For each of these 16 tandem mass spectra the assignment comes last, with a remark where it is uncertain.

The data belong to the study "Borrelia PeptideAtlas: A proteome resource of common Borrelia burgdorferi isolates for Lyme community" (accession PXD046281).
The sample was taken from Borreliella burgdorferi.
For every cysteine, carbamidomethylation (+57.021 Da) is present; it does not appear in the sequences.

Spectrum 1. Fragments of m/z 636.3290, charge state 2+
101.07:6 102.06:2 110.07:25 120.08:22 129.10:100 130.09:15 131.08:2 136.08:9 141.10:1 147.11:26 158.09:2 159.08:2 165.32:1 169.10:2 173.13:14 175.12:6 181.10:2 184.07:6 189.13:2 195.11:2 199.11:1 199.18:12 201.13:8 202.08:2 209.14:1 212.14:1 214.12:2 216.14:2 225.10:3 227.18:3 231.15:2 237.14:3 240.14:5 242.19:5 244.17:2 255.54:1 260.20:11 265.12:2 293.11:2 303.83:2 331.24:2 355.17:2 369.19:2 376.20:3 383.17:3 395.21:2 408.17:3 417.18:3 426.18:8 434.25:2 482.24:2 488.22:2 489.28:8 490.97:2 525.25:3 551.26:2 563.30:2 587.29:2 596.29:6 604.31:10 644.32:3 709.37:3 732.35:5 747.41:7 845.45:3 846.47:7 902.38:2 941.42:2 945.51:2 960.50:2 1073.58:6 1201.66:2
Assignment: not identified

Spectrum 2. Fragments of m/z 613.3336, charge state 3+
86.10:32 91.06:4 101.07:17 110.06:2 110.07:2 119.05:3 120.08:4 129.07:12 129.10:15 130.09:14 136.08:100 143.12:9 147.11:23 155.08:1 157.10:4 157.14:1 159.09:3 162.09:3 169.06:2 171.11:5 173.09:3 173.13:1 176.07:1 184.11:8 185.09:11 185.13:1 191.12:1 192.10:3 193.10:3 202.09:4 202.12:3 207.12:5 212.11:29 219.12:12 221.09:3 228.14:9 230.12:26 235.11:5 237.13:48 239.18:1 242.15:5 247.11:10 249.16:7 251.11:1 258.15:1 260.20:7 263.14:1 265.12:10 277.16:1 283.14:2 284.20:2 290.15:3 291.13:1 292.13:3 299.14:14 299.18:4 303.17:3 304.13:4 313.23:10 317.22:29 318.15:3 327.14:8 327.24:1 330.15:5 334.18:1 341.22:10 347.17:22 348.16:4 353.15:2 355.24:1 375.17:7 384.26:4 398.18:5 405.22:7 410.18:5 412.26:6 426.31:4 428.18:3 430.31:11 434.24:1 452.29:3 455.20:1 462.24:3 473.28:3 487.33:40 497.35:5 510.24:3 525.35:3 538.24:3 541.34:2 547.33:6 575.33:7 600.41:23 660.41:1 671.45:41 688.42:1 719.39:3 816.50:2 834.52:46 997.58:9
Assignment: unassigned

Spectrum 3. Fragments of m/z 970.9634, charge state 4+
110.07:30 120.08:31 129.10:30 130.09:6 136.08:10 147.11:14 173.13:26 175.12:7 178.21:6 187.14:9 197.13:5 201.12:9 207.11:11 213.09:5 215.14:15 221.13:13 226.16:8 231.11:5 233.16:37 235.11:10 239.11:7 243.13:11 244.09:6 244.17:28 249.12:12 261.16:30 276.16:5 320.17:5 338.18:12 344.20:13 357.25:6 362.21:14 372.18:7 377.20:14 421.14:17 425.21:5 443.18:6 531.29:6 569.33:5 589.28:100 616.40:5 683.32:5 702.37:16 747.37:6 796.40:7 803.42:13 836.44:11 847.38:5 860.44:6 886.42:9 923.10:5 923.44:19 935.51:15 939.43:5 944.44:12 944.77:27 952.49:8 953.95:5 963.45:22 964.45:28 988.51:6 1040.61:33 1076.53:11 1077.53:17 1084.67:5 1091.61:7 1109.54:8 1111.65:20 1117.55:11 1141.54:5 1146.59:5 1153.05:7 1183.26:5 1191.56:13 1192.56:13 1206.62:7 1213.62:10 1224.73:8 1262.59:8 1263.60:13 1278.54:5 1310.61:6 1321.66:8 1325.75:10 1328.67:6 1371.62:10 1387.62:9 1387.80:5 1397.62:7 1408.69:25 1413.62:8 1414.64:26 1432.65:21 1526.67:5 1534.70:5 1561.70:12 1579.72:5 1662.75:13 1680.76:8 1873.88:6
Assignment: not identified

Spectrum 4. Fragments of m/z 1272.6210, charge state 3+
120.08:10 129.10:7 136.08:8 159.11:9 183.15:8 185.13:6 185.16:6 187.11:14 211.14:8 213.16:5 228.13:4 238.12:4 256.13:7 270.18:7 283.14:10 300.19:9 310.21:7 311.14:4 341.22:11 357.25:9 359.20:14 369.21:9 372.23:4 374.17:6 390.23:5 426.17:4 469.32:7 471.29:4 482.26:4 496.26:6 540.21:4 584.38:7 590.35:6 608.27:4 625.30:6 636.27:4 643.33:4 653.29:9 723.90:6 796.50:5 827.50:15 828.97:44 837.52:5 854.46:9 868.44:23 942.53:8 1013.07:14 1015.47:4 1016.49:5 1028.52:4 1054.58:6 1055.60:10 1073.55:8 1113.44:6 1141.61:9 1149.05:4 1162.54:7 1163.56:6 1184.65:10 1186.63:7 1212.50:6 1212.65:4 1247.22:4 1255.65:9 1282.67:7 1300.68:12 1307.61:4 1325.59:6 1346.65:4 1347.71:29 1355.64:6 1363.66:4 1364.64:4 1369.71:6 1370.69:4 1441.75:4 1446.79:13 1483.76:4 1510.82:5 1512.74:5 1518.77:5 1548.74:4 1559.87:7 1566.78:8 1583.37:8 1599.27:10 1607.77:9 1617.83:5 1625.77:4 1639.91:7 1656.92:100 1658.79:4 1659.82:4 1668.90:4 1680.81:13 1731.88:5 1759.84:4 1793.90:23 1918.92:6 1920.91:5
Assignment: none found

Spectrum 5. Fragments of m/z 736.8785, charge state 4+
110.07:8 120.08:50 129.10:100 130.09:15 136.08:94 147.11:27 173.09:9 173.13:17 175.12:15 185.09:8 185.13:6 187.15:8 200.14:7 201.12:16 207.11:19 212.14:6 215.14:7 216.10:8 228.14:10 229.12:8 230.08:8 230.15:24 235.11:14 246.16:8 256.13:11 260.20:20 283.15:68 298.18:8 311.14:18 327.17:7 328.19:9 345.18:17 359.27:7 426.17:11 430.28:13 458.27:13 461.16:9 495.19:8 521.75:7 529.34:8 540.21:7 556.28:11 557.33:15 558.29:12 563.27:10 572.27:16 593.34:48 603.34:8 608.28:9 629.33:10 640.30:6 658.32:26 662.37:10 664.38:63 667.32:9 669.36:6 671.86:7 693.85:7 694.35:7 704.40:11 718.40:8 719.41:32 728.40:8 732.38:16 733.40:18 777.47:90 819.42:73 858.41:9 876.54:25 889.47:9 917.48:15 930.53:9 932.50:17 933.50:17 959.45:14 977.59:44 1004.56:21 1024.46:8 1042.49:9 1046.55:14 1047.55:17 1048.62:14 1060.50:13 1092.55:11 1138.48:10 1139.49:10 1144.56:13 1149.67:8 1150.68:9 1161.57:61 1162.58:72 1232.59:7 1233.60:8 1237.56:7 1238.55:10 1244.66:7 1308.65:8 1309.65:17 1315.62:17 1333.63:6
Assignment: no peptide assigned

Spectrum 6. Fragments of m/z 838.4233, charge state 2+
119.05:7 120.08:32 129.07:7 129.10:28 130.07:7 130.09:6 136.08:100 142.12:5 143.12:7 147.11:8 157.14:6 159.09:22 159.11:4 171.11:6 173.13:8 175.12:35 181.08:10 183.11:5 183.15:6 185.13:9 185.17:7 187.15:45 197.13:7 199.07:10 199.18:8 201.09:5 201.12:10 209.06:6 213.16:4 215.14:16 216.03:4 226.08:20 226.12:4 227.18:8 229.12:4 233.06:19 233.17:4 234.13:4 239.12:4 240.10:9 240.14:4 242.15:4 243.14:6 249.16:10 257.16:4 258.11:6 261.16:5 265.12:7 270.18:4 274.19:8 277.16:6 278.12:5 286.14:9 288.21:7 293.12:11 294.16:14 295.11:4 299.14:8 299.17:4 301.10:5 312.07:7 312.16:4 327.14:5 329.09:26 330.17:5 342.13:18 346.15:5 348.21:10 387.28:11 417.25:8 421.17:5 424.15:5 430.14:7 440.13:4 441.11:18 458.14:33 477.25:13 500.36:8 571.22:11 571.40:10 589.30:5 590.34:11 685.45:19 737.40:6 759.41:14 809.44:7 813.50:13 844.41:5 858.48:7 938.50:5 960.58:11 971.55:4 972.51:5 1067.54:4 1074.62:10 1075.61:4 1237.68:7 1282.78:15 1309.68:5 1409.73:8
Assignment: [+42.0106]-LGEY[+79.9663]KFQNALLVR selected as M+3, 99%
Mods: acetylation on the N-terminus and phosphorylation on Y4; Calculated mass: 1671.8386 Da
Annotation: 120.08 = F immonium | 136.08 = Y immonium | 175.12 = y(1) | 185.13 = a(2) | 257.16 = y(2)-NH3 | 274.19 = y(2) | 299.17 = NAL internal | 387.28 = y(3) | 500.36 = y(4) | 571.40 = y(5) | 685.45 = y(6) | 813.50 = y(7) | 960.58 = y(8)

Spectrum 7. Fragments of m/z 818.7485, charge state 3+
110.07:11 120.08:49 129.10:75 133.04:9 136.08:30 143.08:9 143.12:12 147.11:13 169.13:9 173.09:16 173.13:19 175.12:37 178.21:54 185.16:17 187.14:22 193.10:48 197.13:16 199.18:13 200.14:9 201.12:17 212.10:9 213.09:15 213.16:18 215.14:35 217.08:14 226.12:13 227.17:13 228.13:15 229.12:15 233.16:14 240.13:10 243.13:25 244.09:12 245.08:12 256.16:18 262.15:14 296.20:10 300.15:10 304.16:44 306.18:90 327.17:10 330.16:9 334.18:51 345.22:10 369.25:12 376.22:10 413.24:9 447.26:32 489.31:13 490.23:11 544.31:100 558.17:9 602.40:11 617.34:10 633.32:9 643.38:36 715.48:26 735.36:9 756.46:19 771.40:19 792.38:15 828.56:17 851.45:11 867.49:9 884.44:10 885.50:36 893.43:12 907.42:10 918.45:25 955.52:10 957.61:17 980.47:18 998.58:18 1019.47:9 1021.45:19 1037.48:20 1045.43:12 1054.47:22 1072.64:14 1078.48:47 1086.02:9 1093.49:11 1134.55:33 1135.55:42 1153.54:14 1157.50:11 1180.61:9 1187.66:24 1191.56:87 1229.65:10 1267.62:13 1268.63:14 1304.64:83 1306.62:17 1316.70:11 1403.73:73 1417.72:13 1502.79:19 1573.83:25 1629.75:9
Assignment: no peptide assigned

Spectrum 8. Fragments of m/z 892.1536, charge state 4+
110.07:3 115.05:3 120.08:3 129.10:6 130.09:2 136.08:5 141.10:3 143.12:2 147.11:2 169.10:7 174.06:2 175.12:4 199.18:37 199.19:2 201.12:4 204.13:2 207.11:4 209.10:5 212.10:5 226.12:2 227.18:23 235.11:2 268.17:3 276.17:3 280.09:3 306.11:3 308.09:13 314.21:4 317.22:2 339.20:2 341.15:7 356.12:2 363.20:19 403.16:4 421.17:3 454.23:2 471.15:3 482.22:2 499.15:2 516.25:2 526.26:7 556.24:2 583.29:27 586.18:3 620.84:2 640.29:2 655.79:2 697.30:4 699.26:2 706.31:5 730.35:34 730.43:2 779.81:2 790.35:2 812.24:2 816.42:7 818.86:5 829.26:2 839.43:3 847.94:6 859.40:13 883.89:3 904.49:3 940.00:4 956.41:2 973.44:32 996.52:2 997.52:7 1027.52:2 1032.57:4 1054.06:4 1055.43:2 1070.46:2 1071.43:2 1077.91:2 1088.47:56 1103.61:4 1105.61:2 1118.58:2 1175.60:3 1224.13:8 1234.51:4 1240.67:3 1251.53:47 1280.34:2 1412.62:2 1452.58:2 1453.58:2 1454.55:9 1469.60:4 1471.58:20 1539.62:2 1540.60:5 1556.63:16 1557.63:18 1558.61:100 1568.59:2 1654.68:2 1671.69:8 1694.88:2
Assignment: no peptide assigned

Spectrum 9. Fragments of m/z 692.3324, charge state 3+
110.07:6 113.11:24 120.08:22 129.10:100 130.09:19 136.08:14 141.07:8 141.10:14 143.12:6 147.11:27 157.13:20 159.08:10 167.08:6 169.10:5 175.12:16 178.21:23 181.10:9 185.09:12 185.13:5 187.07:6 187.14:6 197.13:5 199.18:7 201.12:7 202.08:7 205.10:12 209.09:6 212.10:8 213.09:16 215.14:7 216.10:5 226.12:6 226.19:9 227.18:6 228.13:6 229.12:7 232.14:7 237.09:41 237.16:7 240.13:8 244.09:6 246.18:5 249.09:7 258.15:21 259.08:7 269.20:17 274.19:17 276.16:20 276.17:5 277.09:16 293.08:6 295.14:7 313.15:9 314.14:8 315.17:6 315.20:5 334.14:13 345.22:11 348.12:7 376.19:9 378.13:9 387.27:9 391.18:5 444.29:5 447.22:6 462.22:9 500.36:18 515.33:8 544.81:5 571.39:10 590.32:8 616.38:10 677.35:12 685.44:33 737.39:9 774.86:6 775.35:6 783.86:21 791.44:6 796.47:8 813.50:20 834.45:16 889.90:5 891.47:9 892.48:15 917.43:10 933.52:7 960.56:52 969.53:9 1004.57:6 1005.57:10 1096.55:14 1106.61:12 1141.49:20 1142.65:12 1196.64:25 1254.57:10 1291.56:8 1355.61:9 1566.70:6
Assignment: [-17.0265]-QFEKLGEY[+79.9663]GFQNALIVR, 99%
Mods: cyclisation to pyroglutamate on the N-terminus and phosphorylation on Y8; Calculated mass: 2073.9925 Da
Annotation: 120.08 = F immonium | 136.08 = Y immonium | 175.12 = y(1) | 274.19 = y(2) | 315.17 = b(5)++ | 387.27 = y(3) | 500.36 = y(4) | 571.39 = y(5) | 685.44 = y(6) | 796.47 = y(7)-NH3 | 813.50 = y(7) | 960.56 = y(8)

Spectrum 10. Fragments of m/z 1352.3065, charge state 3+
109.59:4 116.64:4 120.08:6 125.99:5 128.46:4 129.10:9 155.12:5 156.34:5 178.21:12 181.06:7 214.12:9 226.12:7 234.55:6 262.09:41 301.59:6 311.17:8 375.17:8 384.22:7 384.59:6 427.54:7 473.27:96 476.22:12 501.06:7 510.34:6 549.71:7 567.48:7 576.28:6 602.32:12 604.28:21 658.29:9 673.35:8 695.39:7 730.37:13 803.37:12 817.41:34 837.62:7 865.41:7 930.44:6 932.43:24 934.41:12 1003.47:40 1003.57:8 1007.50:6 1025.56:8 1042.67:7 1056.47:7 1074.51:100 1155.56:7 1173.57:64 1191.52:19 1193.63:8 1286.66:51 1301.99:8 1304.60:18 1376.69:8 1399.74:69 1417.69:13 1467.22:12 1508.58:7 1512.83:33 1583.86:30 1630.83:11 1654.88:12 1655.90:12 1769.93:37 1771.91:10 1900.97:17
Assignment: unknown

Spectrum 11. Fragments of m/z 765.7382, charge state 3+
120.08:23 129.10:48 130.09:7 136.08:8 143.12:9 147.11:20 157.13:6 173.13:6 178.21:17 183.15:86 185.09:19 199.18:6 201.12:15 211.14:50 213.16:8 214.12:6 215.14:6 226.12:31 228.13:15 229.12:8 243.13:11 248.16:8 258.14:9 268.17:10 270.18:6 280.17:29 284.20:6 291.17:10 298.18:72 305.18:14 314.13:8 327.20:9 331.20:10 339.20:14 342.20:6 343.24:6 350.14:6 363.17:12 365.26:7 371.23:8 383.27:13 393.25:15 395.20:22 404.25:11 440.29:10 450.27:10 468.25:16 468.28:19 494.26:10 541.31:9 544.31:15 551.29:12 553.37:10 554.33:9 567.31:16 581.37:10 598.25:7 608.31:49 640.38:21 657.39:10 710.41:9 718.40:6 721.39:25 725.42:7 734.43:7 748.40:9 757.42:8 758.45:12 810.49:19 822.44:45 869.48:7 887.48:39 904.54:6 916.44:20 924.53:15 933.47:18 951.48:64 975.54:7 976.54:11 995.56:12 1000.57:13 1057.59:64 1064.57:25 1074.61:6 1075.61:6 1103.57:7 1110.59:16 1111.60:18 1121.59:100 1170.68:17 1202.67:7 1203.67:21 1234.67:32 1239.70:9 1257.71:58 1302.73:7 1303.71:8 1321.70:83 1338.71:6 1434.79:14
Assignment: unidentified

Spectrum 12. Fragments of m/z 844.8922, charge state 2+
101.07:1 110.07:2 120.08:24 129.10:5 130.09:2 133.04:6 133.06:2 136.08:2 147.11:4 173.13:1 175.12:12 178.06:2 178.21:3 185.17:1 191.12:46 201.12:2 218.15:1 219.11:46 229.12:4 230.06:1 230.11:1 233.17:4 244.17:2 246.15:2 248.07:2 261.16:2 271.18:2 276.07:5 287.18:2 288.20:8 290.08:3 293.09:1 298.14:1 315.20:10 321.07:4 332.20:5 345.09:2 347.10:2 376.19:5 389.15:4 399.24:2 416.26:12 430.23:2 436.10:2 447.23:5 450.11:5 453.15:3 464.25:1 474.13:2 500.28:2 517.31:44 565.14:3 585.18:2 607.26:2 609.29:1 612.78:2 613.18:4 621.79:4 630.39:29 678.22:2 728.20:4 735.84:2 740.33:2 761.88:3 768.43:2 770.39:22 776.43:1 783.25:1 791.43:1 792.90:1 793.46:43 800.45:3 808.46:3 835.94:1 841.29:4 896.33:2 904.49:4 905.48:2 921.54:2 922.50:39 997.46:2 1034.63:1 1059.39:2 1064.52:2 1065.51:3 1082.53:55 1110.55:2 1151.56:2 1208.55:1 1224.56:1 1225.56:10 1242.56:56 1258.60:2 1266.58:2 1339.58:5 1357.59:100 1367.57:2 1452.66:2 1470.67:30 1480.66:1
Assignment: unidentified

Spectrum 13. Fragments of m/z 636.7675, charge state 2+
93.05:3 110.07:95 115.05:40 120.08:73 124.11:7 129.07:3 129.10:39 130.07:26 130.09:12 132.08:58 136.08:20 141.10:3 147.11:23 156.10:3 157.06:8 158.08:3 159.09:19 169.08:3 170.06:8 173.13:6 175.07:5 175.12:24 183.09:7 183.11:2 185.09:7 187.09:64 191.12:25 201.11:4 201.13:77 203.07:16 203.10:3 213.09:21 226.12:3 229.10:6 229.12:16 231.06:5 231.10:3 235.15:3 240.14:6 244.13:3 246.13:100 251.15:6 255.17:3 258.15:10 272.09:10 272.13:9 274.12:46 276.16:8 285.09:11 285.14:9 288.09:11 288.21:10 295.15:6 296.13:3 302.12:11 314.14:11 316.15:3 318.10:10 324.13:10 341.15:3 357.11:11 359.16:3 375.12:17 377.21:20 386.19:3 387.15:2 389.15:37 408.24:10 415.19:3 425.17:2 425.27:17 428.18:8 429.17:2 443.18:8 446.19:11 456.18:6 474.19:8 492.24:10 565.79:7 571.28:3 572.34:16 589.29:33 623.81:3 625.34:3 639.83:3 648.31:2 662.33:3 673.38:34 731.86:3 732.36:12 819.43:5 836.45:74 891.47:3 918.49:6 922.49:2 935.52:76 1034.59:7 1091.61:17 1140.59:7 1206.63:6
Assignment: DICT[+79.9663]LPDTEK selected as M+1, 99%
Mods: phosphorylation on T4; Calculated mass: 1270.5152 Da
Annotation: 129.10 = y(1)-H2O | 130.09 = y(1)-NH3 | 147.11 = y(1) | 201.13 = a(2) | 229.12 = b(2) | 258.15 = y(2)-H2O | 276.16 = y(2) | 295.15 = y(5)++ | 377.21 = y(3) | 389.15 = b(3) | 492.24 = y(4) | 571.28 = y(5)-H2O | 589.29 = y(5)

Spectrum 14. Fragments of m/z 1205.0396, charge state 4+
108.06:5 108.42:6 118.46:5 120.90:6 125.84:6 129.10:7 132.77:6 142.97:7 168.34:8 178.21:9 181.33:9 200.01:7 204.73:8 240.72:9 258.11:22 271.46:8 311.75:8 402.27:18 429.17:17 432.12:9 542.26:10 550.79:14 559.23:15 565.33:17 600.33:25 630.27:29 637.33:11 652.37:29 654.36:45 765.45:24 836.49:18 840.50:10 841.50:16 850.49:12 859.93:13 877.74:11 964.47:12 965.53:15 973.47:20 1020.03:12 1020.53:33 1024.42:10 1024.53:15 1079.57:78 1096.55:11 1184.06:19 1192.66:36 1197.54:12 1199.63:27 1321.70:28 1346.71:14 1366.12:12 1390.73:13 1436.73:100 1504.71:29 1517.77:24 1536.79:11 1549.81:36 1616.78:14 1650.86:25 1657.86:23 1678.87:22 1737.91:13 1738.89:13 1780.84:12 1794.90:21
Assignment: unknown

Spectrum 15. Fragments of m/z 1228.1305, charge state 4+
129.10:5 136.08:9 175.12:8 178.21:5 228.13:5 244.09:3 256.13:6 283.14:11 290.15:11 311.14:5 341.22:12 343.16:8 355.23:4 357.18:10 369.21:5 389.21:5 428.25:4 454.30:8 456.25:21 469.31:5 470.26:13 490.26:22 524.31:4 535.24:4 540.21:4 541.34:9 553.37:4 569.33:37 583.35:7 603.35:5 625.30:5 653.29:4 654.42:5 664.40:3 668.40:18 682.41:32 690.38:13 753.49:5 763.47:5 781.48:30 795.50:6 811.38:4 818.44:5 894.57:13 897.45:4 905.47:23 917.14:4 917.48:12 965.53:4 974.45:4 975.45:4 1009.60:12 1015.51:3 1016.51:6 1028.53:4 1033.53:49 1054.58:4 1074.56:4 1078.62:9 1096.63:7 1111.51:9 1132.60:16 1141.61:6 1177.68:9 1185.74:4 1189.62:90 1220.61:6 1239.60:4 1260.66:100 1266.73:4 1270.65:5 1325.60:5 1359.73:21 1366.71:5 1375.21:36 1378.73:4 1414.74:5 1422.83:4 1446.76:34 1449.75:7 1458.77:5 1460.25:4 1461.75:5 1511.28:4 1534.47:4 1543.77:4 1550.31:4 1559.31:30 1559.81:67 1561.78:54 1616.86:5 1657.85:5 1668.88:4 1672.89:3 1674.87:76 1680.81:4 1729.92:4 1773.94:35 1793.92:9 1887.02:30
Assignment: no reliable match

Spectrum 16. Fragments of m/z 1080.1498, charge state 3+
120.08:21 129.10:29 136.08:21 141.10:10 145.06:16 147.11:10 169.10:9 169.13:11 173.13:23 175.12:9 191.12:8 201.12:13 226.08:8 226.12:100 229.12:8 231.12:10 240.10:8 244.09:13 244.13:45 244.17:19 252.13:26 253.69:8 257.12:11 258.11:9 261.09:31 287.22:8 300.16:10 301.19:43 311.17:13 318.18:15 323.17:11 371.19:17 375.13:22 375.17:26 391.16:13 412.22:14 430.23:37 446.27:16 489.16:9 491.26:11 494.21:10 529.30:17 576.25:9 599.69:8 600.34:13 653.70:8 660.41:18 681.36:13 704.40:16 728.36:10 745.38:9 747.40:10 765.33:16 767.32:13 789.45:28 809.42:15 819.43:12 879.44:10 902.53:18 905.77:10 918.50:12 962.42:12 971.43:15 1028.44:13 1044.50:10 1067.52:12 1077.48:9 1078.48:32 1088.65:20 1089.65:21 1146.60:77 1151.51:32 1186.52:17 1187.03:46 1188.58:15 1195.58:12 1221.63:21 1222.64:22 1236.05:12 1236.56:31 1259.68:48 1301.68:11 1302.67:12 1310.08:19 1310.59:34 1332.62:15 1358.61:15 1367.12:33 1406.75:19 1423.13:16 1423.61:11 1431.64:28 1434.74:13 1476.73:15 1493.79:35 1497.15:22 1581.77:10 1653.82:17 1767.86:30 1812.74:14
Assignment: unassigned